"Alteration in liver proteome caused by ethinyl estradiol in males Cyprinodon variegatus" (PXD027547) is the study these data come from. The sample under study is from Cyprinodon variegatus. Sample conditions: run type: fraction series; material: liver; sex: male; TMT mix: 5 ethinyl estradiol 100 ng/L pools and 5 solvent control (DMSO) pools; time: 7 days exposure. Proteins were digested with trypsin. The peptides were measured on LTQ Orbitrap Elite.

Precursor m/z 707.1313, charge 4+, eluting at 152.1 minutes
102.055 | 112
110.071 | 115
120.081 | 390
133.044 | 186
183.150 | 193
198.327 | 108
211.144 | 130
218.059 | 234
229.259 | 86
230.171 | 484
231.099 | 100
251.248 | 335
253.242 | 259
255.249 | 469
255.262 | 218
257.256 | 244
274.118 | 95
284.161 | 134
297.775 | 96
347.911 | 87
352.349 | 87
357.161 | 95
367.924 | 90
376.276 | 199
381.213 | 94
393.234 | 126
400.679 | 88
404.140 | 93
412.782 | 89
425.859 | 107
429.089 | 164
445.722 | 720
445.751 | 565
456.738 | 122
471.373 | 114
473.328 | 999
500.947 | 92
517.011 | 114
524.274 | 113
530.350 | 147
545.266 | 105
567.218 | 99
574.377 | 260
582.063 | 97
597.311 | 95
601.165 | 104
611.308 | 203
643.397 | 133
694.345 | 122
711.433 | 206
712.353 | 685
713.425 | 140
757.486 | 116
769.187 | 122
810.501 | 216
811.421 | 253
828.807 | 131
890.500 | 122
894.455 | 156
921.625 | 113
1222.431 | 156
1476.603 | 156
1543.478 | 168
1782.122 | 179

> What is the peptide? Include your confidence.
(+229.16)-YMSTVTEFGC(+57.02)VPISTLVHTPK(+229.16)
Certainty: 99%

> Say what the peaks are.
| m/z | ion |
|---|---|
| 376.276 | y1 |
| 473.328 | y2 |
| 574.377 | y3 |
| 711.433 | y4 |
| 810.501 | y5 |
| 393.234 | b1 |
| 524.274 | b2 |
| 611.308 | b3 |
| 712.353 | b4 |
| 811.421 | b5 |
| 694.345 | b4-H2O |
| 894.455 | b6-H2O |
| 357.161 | int. C(+57.02)VP |
| 102.055 | imm E |
| 110.071 | imm H |
| 120.081 | imm F |
| 133.044 | imm C(cam) |
| 230.171 | cleaved tag |

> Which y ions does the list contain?
y1, y2, y3, y4 and y5.

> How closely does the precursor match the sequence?
Calculated m/z: 707.1300; error: +1.8 ppm.

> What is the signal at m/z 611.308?
At m/z 611.308: b3, corresponding to the first 3 residues (YMS), charge 1+.

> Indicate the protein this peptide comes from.
Ependymin-2-like (A0A3Q2FR96), residues 148 to 168; number of other genes with the same peptide: 3.